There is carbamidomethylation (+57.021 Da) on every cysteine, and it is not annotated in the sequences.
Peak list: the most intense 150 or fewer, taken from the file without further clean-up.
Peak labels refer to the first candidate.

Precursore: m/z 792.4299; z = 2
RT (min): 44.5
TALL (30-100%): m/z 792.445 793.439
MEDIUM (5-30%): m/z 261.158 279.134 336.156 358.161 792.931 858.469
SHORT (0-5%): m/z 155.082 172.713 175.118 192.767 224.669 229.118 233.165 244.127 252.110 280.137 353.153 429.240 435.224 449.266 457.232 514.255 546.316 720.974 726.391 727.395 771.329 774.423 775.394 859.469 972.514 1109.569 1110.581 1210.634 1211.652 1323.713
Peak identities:
m/z 546.32: y5
m/z 858.47: y8 +PTN
m/z 972.51: y9 +N
m/z 261.16: b2 +FL
m/z 726.39: b6
m/z 1109.57: b10
m/z 1210.63: b11 +T
m/z 1323.71: b12 +L
m/z 244.13: y2-NH3
m/z 233.17: a2
m/z 353.15: internal THN
m/z 727.40: b6 isotope
m/z 859.47: y8 isotope
m/z 1110.58: b10 isotope
Potential peptides:
#1 FLITHNPTNATLNK (99%)
Formula: C71H114N20O21
Calculated mass: 1582.8467 Da
Share of listed intensity explained: 15%
Bonds covered: 7 of 13

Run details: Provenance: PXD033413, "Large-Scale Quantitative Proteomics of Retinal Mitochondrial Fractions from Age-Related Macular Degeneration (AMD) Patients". Source species: Homo sapiens. Experimental condition: material: retinal pigment epithelium, organelle-enriched fraction; clinical group: early AMD (Minnesota Grading System stage 2). The protein sample was treated with trypsin for digestion. Spectra from Orbitrap Fusion Lumos.